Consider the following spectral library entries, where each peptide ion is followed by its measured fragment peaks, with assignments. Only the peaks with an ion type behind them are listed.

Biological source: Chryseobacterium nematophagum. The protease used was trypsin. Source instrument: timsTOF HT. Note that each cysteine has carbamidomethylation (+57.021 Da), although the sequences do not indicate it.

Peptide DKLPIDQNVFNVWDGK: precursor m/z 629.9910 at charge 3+
319.1627 10 y3
341.6990 5 b6^2
357.2125 7 b3
454.2682 5 b4
505.2404 36 y4
512.2807 6 b9^2
539.3558 7 a5
567.3530 28 b5
568.2724 11 internal-PIDQN
604.3028 10 y5
682.3745 15 b6
718.3516 59 y6
757.8766 5 y13-17^2
810.4332 18 b7
848.4091 11 y7-17
865.4184 100 y7
907.4631 7 b8-17
924.4783 57 b8
964.4901 7 y8
995.5471 16 a9
1023.5469 16 b9
1078.5266 15 y9
1531.7484 16 y13
1644.8374 11 y14
Posterior probability: 99%

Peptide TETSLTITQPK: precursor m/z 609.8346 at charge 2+
231.0978 6 b2
244.1665 5 y2
354.2163 4 y3-18
355.2011 6 y3-17
401.1647 7 b4-18
419.1764 4 b4
473.2756 20 y4
514.2513 7 b5-18
586.3568 23 y5
600.8295 15 prec-18^2
615.3021 4 b6-18
669.3986 4 y6-18
687.4052 100 y6
800.4899 35 y7
869.5151 5 y8-18
887.5194 50 y8
958.4675 4 b9-17
970.5546 14 y9-18
988.5684 81 y9
1099.6100 5 y10-18
Posterior probability: 99%

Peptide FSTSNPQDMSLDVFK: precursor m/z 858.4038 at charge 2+
508.2764 6 y4
519.2205 8 b5-18
537.2330 15 b5
708.3906 12 y6
839.4370 13 y7
954.4576 9 y8
1162.5481 8 y10-17
1179.5725 100 y10
1293.6133 16 y11
1463.6851 7 y13-18
1481.6923 10 y13
Posterior probability: 99%